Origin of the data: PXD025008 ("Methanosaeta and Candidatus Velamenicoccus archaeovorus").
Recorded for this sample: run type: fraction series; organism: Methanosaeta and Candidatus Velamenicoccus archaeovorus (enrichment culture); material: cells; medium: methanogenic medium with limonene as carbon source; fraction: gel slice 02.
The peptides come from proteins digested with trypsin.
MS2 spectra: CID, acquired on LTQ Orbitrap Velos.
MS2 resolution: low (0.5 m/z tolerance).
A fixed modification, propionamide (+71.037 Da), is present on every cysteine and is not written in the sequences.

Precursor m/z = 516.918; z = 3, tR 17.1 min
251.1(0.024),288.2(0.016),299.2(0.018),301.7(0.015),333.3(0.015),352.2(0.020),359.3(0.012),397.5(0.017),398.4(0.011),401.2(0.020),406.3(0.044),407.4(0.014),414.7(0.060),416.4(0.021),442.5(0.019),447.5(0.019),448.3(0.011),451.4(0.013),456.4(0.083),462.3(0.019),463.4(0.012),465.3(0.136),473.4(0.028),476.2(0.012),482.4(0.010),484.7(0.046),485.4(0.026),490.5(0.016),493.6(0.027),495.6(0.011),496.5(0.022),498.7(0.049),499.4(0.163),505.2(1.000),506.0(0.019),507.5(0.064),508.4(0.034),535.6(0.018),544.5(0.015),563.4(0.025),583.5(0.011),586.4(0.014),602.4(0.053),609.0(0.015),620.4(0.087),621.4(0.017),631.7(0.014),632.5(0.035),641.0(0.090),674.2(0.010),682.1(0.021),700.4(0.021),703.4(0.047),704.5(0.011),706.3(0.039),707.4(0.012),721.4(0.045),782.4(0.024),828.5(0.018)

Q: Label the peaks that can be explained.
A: 251.1 = b2 | 414.7 = b7^2 | 456.4 = b8-H2O^2 | 465.3 = b8^2 | 563.4 = y5 | 602.4 = y6-H2O | 620.4 = y6 | 621.4 = y6 13C | 641.0 = y12-H2O^2 | 700.4 = b6 | 703.4 = y7-H2O | 704.5 = y7-H2O 13C | 721.4 = y7

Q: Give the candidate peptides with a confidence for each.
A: IHSTFNQTGTETGR
Conf.: high, 99%

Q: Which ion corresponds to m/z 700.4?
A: At m/z 700.4 the ion is b6, which denotes the first 6 residues (IHSTFN), charge 1+.

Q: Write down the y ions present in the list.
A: y5, y6 and y7.